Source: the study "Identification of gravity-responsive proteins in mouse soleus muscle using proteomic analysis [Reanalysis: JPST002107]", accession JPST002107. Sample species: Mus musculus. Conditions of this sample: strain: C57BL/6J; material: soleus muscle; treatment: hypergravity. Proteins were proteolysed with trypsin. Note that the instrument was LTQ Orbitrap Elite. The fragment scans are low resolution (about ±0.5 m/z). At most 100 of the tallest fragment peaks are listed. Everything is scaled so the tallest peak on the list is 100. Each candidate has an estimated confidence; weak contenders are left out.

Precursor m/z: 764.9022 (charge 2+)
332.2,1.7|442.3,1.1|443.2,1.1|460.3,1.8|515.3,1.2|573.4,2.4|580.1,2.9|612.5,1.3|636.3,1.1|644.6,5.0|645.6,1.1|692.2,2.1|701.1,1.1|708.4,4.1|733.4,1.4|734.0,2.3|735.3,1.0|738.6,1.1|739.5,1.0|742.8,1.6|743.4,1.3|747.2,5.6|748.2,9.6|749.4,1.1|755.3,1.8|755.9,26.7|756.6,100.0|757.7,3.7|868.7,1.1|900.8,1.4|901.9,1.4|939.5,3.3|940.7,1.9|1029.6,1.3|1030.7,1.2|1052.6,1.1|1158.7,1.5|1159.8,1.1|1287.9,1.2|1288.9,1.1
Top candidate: QLEEEQQALQK[Carbamidomethyl]K
Reliability: moderate
Precursor neutral mass: 1527.790 Da
Peak assignments: 573.4 y4, 644.6 y5, 580.1 y9^2+, 939.5 b8-17, 755.9 parent-18^2+, 645.6 y5 isotope